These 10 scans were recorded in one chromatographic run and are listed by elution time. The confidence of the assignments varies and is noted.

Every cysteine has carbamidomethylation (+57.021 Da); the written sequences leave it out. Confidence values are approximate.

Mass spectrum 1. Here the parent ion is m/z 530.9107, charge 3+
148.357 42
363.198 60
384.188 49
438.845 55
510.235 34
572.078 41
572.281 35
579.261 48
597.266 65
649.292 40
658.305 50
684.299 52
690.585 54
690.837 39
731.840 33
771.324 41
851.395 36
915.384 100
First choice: AGFGTK[GG]GSSSSM[Oxidation]TSR
Assignment confidence: 99%
Close rivals: none close
Marked peaks: 363.198 (y3) | 510.235 (y4) | 597.266 (y5) | 684.299 (y6) | 771.324 (y7) | 915.384 (y9) | 579.261 (y10²⁺) | 658.305 (y12²⁺) | 731.840 (y13²⁺) | 649.292 (y12-H2O²⁺)

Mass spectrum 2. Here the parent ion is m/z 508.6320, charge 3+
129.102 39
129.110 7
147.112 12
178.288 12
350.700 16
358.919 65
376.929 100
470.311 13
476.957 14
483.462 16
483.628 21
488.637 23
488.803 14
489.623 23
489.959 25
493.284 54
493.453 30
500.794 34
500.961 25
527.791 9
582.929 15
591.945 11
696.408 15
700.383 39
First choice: K[GG]KVPEKPEVVEK
Assignment confidence: 65%
Close rivals: KK[GG]VPEKPEVVEK (25%)
Marked peaks (top candidate): 147.112 (y1) | 700.383 (y6) | 350.700 (y6²⁺) | 527.791 (y9²⁺) | 470.311 (b3) | 696.408 (b5) | 129.102 (y1-H2O)

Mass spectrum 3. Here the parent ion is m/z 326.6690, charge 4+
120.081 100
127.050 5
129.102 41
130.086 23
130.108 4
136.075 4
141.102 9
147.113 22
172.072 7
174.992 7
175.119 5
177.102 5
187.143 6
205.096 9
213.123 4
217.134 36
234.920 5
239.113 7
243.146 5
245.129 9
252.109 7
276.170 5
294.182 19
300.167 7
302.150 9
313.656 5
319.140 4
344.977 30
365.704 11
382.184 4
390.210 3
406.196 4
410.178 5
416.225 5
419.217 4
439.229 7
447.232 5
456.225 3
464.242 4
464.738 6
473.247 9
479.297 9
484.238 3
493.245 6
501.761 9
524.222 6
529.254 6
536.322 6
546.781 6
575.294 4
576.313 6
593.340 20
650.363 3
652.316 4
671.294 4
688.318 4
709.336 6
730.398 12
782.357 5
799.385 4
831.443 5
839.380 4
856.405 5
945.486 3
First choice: PFGNTHNK[GG]FK
Assignment confidence: 99%
Close rivals: none close
Marked peaks: 147.113 (y1) | 294.182 (y2) | 536.322 (y3) | 650.363 (y4) | 501.761 (y7²⁺) | 245.129 (b2) | 302.150 (b3) | 129.102 (y1-H2O) | 130.086 (y1-NH3) | 276.170 (y2-H2O) | 493.245 (y7-NH3²⁺) | 319.140 (b6-NH3²⁺) | 217.134 (a2) | 172.072 (int GN) | 177.102 (int FG-CO) | 205.096 (int FG) | 239.113 (int TH) | 252.109 (int HN) | 410.178 (int GNTH) | 120.081 (imm. F)

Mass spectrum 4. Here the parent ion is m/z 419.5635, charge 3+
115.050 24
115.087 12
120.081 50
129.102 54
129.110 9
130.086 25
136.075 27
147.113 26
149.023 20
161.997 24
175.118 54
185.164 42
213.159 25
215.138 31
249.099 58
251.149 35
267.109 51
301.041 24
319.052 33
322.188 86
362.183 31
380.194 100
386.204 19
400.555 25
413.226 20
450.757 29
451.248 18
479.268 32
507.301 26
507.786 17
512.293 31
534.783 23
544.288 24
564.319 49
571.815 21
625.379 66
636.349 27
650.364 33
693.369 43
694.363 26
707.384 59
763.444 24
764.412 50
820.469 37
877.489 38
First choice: LEHLAEK[GG]FR
Assignment confidence: 99%
Close rivals: none close
Marked peaks: 175.118 (y1) | 322.188 (y2) | 764.412 (y5) | 877.489 (y6) | 507.786 (y7²⁺) | 380.194 (b3) | 564.319 (b5) | 693.369 (b6) | 362.183 (b3-H2O) | 215.138 (a2) | 120.081 (imm. F)

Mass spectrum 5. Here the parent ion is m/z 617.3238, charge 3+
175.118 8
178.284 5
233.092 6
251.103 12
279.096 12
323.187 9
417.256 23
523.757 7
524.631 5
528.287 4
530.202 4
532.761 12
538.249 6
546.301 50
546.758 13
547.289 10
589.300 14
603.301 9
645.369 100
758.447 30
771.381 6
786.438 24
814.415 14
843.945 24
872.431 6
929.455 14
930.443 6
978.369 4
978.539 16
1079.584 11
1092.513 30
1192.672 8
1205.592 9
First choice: YDGGHKLTGYIVEK[GG]R
Assignment confidence: 99%
Close rivals: none close
Marked peaks: 175.118 (y1) | 417.256 (y2) | 546.301 (y3) | 645.369 (y4) | 323.187 (y4²⁺) | 758.447 (y5) | 978.539 (y7) | 1079.584 (y8) | 1192.672 (y9) | 786.438 (y13²⁺) | 524.631 (y13³⁺) | 843.945 (y14²⁺) | 279.096 (b2) | 530.202 (b5) | 771.381 (b7) | 872.431 (b8) | 929.455 (b9) | 1092.513 (b10) | 546.758 (b10²⁺) | 1205.592 (b11) | 603.301 (b11²⁺) | 528.287 (y3-H2O) | 538.249 (b10-NH3²⁺) | 251.103 (a2)

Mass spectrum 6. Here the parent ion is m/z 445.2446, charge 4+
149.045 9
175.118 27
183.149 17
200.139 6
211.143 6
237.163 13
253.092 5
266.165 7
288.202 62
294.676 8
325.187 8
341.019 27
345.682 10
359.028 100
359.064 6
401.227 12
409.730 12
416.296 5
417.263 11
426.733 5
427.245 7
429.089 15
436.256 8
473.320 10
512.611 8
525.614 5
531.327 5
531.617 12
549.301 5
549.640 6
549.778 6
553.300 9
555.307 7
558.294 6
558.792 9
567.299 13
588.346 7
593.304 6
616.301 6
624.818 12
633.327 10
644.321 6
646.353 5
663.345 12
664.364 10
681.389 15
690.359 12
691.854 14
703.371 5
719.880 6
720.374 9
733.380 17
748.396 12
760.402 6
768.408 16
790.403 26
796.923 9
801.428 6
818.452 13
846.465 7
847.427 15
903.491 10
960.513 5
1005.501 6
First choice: KPLNIDHLSDDK[GG]LR
Assignment confidence: 80%
Close rivals: K[GG]PLNIDHLSDDKLR (15%)
Marked peaks (top candidate): 175.118 (y1) | 288.202 (y2) | 760.402 (y5) | 847.427 (y6) | 960.513 (y7) | 663.345 (y10²⁺) | 720.374 (y11²⁺) | 681.389 (b6) | 818.452 (b7) | 409.730 (b7²⁺) | 567.299 (b10²⁺) | 624.818 (b11²⁺) | 768.408 (y12-NH3²⁺) | 436.256 (b4-NH3) | 664.364 (b6-NH3) | 801.428 (b7-NH3) | 558.294 (b10-H2O²⁺) | 558.792 (b10-NH3²⁺) | 616.301 (b11-NH3²⁺) | 325.187 (int PLN) | 553.300 (int PLNID) | 690.359 (int PLNIDH)

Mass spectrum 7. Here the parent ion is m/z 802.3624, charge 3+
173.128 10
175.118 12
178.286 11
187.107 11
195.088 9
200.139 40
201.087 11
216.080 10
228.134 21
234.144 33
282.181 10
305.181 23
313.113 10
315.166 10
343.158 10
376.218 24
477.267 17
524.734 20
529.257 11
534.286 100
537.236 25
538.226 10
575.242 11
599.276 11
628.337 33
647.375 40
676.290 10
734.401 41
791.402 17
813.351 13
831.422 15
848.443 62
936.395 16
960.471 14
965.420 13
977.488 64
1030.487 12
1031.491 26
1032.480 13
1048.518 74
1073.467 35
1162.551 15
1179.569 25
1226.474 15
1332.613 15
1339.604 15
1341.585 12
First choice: VSINDSGEYTCMAENSIGTAASK
Assignment confidence: 90%
Close rivals: none close
Marked peaks: 234.144 (y2) | 305.181 (y3) | 376.218 (y4) | 477.267 (y5) | 534.286 (y6) | 647.375 (y7) | 734.401 (y8) | 848.443 (y9) | 977.488 (y10) | 1048.518 (y11) | 1179.569 (y12) | 1339.604 (y13) | 187.107 (b2) | 529.257 (b5) | 965.420 (b9) | 831.422 (y9-NH3) | 960.471 (y10-NH3) | 1031.491 (y11-NH3) | 1162.551 (y12-NH3) | 282.181 (b3-H2O) | 200.139 (int IN-CO) | 201.087 (int AE) | 228.134 (int IN) | 315.166 (int SIN) | 343.158 (int IND)

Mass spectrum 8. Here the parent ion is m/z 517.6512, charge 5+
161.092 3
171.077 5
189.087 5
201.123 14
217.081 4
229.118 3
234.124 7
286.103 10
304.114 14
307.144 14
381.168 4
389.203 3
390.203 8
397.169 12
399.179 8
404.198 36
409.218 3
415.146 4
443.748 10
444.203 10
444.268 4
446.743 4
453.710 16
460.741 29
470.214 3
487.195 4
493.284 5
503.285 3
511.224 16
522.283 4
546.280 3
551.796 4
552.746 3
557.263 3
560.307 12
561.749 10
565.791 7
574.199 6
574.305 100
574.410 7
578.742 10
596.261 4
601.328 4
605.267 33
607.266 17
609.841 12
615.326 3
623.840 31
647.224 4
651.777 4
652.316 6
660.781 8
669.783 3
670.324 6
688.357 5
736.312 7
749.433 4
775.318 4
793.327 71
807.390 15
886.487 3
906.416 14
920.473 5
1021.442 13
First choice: NFHASIHILNVESTDIGEYHCK
Assignment confidence: 99%
Close rivals: none close
Marked peaks: 307.144 (y2) | 444.203 (y3) | 607.266 (y4) | 736.312 (y5) | 793.327 (y6) | 397.169 (y6²⁺) | 906.416 (y7) | 453.710 (y7²⁺) | 1021.442 (y8) | 511.224 (y8²⁺) | 561.749 (y9²⁺) | 605.267 (y10²⁺) | 669.783 (y11²⁺) | 399.179 (b3) | 470.214 (b4) | 670.324 (b6) | 807.390 (b7) | 404.198 (b7²⁺) | 920.473 (b8) | 460.741 (b8²⁺) | 574.305 (b10²⁺) | 623.840 (b11²⁺) | 688.357 (b12²⁺) | 775.318 (y6-H2O) | 552.746 (y9-H2O²⁺) | 596.261 (y10-H2O²⁺) | 660.781 (y11-H2O²⁺) | 381.168 (b3-H2O) | 652.316 (b6-H2O) | 565.791 (b10-NH3²⁺) | 615.326 (b11-NH3²⁺) | 234.124 (a2) | 161.092 (int ST-CO) | 171.077 (int ST-H2O) | 189.087 (int ST) | 201.123 (int SI) | 217.081 (int ES) | 229.118 (int VE) | 286.103 (int STD-H2O) | 304.114 (int STD) | 409.218 (int HASI) | 487.195 (int GEYH)

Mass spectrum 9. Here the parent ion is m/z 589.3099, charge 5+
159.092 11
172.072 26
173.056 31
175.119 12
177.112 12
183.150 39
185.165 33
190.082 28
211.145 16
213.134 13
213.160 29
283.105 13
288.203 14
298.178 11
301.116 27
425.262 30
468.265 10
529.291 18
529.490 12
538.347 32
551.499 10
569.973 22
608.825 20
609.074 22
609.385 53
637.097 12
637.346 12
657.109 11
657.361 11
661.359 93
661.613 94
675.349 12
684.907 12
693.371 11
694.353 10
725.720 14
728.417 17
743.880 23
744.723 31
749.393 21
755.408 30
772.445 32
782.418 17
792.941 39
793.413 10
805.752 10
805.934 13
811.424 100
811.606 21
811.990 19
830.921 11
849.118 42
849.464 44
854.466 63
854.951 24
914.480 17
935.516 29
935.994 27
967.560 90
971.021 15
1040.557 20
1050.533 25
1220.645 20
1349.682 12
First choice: DGQPLSLGPHIEIVHEGLDYYALHIR
Assignment confidence: 99%
Close rivals: none close
Marked peaks: 175.119 (y1) | 288.203 (y2) | 425.262 (y3) | 213.134 (y3²⁺) | 538.347 (y4) | 609.385 (y5) | 772.445 (y6) | 935.516 (y7) | 468.265 (y7²⁺) | 1050.533 (y8) | 1220.645 (y10) | 1349.682 (y11) | 675.349 (y11²⁺) | 743.880 (y12²⁺) | 793.413 (y13²⁺) | 914.480 (y15²⁺) | 971.021 (y16²⁺) | 693.371 (y17³⁺) | 725.720 (y18³⁺) | 744.723 (y19³⁺) | 782.418 (y20³⁺) | 811.424 (y21³⁺) | 849.118 (y22³⁺) | 529.291 (y23⁵⁺) | 173.056 (b2) | 301.116 (b3) | 755.408 (y6-NH3) | 283.105 (b3-H2O) | 694.353 (b7-NH3) | 183.150 (int PL-CO) | 185.165 (int IV-CO) | 211.145 (int PL) | 213.160 (int IV) | 298.178 (int PLS) | 529.490 (y23⁵⁺+i)

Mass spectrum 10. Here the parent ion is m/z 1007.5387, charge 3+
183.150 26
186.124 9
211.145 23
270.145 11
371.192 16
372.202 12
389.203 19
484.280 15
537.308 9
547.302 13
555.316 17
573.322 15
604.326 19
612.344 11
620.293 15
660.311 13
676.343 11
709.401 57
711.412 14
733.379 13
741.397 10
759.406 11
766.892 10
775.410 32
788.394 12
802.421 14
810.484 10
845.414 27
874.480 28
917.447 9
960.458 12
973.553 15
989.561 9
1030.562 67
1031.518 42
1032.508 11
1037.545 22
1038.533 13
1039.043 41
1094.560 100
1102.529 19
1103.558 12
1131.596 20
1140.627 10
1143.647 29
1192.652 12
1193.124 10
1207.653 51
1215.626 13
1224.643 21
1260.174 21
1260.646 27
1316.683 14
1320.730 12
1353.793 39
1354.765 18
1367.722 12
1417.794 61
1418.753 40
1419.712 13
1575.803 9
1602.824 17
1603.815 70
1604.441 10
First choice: SSITLAWGKPVYDGGAPIIGYVVEM[Oxidation]RPK
Assignment confidence: 99%
Close rivals: none close
Marked peaks: 547.302 (y4) | 676.343 (y5) | 775.410 (y6) | 874.480 (y7) | 1037.545 (y8) | 1094.560 (y9) | 1207.653 (y10) | 604.326 (y10²⁺) | 1320.730 (y11) | 1417.794 (y12) | 709.401 (y12²⁺) | 1039.043 (y19²⁺) | 1131.596 (y21²⁺) | 1224.643 (y22²⁺) | 1260.174 (y23²⁺) | 1316.683 (y24²⁺) | 389.203 (b4) | 573.322 (b6) | 759.406 (b7) | 1140.627 (b11) | 1418.753 (b13) | 766.892 (b15²⁺) | 1603.815 (b16) | 802.421 (b16²⁺) | 612.344 (y5-CH4SO) | 711.412 (y6-CH4SO) | 810.484 (y7-CH4SO) | 973.553 (y8-CH4SO) | 1030.562 (y9-CH4SO) | 1143.647 (y10-CH4SO) | 1353.793 (y12-CH4SO) | 1215.626 (y22-H2O²⁺) | 270.145 (b3-H2O) | 371.192 (b4-H2O) | 484.280 (b5-H2O) | 555.316 (b6-H2O) | 741.397 (b7-H2O) | 183.150 (int PI-CO) | 186.124 (int GK) | 211.145 (int PI) | 372.202 (int WGK)

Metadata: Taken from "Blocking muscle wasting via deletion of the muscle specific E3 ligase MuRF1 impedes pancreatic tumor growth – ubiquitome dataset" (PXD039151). Sample species: Mus musculus. Tibialis anterior muscles pooled per group (3-6 mice), proteins extracted and trypsin digested, diGly (K-ε-GG) peptides enriched with the PTMScan Ubiquitin Remnant Motif kit, LC-MS/MS on Orbitrap Fusion Lumos. Recorded for this sample: material: tibialis anterior muscle (pooled); extract: diGly (K-ε-GG) ubiquitin remnant peptide enrichment. The proteins underwent trypsin digestion. The peptide ions were fragmented by HCD; the mass spectrometer was Orbitrap Fusion Lumos.